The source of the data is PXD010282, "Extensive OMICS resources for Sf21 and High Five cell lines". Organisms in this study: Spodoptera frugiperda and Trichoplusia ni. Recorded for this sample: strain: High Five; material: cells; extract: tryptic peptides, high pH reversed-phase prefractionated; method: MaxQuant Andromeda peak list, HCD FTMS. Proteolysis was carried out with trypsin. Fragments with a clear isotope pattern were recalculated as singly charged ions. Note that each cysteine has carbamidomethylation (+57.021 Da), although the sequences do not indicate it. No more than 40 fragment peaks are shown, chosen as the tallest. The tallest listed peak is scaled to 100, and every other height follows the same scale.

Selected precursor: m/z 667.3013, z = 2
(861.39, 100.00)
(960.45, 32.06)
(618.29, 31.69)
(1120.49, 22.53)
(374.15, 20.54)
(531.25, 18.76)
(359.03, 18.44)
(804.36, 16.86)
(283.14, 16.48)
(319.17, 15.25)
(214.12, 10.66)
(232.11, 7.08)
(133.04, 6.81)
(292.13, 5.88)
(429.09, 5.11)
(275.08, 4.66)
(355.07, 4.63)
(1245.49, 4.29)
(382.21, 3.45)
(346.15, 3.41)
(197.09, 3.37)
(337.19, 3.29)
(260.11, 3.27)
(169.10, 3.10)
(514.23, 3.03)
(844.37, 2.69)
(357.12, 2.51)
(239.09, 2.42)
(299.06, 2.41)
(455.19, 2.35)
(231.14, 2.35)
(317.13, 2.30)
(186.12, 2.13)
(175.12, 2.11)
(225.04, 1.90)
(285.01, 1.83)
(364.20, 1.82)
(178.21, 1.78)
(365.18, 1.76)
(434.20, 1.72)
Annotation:
* 133.04 = Imm-C(cam)
* 175.12 = y1
* 186.12 = a2
* 197.09 = b2-NH3
* 214.12 = b2
* 232.11 = internal-CV-CO
* 260.11 = internal-CV
* 275.08 = internal-NC
* 317.13 = internal-CVG
* 319.17 = y3
* 346.15 = a3
* 357.12 = b3-NH3
* 374.15 = b3
* 434.20 = y4
* 514.23 = y5-NH3
* 531.25 = y5
* 618.29 = y6
* 804.36 = y7
* 844.37 = y8-NH3
* 861.39 = y8
* 960.45 = y9
* 1120.49 = y10
Peptide call: VNCVGWSPDSGR (very high, 99%)
Formula: C55H84N18O19S
Calculated mass: 1332.5881 Da
Explained intensity: 79%
Cleavages seen: 9 of 11
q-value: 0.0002
Stretches of unproven order: V1-N2, S10-G11